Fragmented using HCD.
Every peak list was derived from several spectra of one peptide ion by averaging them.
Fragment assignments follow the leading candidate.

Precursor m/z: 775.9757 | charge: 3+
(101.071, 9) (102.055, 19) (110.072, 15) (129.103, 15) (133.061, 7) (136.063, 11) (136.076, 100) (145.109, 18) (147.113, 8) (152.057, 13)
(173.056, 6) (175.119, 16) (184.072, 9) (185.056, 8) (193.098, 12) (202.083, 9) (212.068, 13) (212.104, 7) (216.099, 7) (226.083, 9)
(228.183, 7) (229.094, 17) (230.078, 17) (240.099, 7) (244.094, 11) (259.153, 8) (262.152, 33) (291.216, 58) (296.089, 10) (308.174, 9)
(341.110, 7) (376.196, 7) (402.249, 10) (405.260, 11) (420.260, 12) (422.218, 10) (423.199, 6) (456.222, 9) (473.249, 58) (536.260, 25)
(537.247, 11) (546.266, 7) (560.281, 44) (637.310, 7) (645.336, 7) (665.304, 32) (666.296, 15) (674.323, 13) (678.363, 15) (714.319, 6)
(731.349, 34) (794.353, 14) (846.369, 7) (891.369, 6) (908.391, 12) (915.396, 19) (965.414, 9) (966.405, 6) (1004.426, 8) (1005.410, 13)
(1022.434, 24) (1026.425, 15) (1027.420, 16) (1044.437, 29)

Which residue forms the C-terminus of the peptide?
That is arginine (R).

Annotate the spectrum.
101.071 (Q immonium), 102.055 (E immonium), 136.076 (Y immonium), 145.109 (cleaved tag), 173.056 (internal-DG), 175.119 (y1+), 184.072 (internal-NS-H2O), 202.083 (internal-NS), 212.104 (internal-PN), 216.099 (internal-NE-CO), 226.083 (internal-NE-H2O), 229.094 (internal-NN), 244.094 (internal-NE), 262.152 (y2+), 308.174 (b1+), 376.196 (y3+), 422.218 (b2+), 456.222 (y4-NH3+), 473.249 (y4+), 536.260 (b3+), 560.281 (y5+), 637.310 (a4+), 665.304 (b4+), 666.296 (b4+ M+1), 674.323 (y6+), 714.319 (y7-NH3+), 731.349 (y7+), 846.369 (y8+), 915.396 (y9-H3PO4+), 1004.426 (b8-NH3+), 1044.437 (y10-H3PO4+)

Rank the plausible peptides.
(itraq4)-YNNEQNGGYES(ph)DGNSPNSR
How sure: secure
Alternatives: -

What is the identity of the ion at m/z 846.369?
At m/z 846.369: y8+, corresponding to the last 8 residues (DGNSPNSR), charge 1+.

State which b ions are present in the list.
b1, b2, b3 and b4.

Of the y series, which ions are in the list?
y1, y2, y3, y4, y5, y6, y7 and y8.